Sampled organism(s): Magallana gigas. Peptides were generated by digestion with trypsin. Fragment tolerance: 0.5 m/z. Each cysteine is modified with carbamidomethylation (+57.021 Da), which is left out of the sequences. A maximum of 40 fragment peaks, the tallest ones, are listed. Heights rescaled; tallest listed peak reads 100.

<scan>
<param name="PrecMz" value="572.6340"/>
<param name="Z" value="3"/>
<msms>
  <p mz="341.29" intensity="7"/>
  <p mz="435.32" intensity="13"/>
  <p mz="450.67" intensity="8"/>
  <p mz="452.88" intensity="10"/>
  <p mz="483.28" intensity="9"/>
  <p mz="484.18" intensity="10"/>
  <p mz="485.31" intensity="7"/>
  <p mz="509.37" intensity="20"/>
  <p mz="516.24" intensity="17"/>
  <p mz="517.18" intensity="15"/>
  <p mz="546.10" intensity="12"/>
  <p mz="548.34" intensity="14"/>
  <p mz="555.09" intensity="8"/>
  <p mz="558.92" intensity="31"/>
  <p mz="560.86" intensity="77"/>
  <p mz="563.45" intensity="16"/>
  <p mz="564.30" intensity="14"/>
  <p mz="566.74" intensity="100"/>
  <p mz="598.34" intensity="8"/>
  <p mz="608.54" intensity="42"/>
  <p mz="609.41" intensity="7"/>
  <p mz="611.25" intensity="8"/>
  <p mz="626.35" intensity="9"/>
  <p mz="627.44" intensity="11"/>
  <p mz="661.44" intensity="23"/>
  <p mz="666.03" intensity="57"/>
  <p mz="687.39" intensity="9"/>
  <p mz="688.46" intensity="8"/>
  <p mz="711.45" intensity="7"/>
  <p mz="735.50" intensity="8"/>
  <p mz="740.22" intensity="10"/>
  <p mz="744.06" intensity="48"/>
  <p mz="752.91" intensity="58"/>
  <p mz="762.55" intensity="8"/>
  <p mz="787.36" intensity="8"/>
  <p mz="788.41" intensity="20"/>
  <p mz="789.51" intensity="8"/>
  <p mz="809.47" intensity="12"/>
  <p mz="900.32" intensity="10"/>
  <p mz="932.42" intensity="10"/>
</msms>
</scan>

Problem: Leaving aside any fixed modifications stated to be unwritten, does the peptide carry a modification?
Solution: No.

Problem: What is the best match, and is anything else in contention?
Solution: QTGVDVVISRDEIER
ID confidence: very high

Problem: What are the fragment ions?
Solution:
b7-H2O^2: 341.29
b9^2: 450.67
y7^2: 452.88
b5-H2O: 483.28
b5-NH3: 484.18
y8^2: 509.37
y4: 546.10
y9^2: 558.92
p-H2O^3: 566.74
y10^2: 608.54
y5: 661.44
y11^2: 666.03
y13^2: 744.06
b14-H2O^2: 762.55

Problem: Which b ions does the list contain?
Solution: b9.